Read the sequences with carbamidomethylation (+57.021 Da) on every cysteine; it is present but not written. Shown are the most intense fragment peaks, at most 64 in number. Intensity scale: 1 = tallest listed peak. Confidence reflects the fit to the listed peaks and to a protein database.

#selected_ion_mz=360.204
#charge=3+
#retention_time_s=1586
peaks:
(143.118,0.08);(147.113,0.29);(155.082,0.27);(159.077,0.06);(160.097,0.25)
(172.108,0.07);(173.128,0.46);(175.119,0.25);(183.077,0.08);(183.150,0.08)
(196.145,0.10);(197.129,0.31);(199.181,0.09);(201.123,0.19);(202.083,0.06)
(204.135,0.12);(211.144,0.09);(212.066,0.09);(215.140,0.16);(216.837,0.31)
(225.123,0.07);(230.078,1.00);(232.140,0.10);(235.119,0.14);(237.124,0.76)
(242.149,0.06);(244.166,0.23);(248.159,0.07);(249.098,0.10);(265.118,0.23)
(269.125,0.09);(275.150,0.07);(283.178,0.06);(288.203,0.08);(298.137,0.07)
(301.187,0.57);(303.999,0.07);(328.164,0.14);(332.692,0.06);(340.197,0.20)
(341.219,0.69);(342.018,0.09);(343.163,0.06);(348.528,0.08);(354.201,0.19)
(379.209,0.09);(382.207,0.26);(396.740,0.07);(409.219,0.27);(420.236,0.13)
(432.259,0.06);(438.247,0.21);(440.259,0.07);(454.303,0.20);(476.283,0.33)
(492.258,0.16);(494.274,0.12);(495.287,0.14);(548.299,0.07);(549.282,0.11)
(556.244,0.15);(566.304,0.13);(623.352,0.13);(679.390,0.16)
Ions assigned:
ion	m/z
y1 +K	147.113
y2 +G	204.135
y3 +P	301.187
y4 +H	438.247
y5 +Q	566.304
y6 +L	679.390
y6^2	340.197
y7^2 +L	396.740
y8^2 +S	440.259
y3-H2O	283.178
y4-H2O	420.236
y5-NH3	549.282
b2-NH3	183.077
b3-H2O	269.125
b4-H2O	382.207
b6-H2O	623.352
a2	172.108
precursor-H2O^3	354.201
internal LQH	379.209
Candidate: QASLLQHPGK
Match confidence: confident
Calculated mass: 1077.5931 Da
Explained intensity: 26%
Bond coverage: 8 of 9
From protein: Nucleolar and coiled-body phosphoprotein 1 (NOLC1, A0A3Q1MIW9)
Residues: 170-179
Taxon: Bos taurus
Neutral mass: 1077.590 Da

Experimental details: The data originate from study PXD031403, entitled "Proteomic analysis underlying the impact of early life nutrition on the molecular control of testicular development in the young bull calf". organism=Bos taurus. Sample details: material: testes parenchyma. Enzymatic digestion was performed using trypsin. Instrument: Q Exactive, HCD.